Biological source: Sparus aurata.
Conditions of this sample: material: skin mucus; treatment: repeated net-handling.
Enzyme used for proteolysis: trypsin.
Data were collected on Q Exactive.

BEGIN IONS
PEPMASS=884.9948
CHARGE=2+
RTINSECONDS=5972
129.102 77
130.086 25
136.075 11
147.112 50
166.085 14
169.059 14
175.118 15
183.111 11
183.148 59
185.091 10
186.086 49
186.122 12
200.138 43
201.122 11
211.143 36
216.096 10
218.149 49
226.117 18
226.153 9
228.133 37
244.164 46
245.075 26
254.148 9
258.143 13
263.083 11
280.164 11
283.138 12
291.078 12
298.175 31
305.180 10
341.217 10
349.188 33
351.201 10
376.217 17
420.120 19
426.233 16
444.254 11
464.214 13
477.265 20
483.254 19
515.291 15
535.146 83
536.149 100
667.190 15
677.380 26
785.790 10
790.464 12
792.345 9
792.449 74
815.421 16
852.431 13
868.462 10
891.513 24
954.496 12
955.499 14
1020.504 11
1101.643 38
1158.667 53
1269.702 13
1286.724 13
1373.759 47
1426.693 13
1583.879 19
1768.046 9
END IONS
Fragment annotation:
mz,ion
147.112,y1
376.217,y3
477.265,y4
677.380,y6
790.464,y7
891.513,y8
1101.643,y10
1158.667,y11
1286.724,y12
1373.759,y13
1583.879,y15
792.449,y15^2
186.086,b2
283.138,b3
483.254,b5
129.102,y1-18
130.086,y1-17
258.143,y2-17
1269.702,y12-17
169.059,b2-17
280.164,int PLS-18
298.175,int PLS
426.233,int QPLS
Suggested sequence: GQPLSQGPITLSLTTQK, probability 99%
Modified residues: none | Precursor error: +1.1 ppm | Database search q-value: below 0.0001 | From protein: Tyrosine-protein phosphatase non-receptor type 23 (PTPN23, A0A671VJB7) | Residues: 1573-1589 | Taxon: Sparus aurata | Measured neutral mass: 1767.975 Da | Order not fixed by the main ion series: G1-Q2, P8-I9, S12-L13, T15-Q16